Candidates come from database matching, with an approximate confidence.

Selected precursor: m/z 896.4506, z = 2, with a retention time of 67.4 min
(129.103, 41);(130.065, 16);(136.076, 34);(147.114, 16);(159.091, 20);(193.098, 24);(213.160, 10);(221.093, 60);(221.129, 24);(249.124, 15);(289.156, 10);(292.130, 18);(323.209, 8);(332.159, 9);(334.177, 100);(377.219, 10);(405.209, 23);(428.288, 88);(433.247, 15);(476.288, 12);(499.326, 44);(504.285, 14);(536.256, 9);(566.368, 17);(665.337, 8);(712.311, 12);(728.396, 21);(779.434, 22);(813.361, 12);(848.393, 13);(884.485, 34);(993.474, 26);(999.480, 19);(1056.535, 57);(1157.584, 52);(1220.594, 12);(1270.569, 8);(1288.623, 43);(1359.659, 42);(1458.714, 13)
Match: GYLVAMTGDGVNDAPALK (firm)
Modified residues: none; Molecular formula: C78H126N20O26S; Calculated mass: 1790.8873 Da; Error: -0.4 ppm; Protein match: P-type sodium-transporting ATPase4 (ATP4, A0A143ZZK9); Protein positions: 857-874
Marked peaks: y1 147.114 | y4 428.288 | y5 499.326 | y7 728.396 | y9 884.485 | y11 1056.535 | y12 1157.584 | y13 1288.623 | y14 1359.659 | b2 221.093 | b3 334.177 | b4 433.247 | b5 504.285 | y1-H2O 129.103 | a2 193.098 | a5 476.288 | internal LV 213.160 | Imm-Y 136.076

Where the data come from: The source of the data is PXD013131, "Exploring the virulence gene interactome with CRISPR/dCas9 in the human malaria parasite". Sample source (organism): Plasmodium falciparum 3D7. Sample details: strain: 3D7. Digestion of the proteins employed trypsin. Instrument: Q Exactive HF-X; fragmentation: HCD.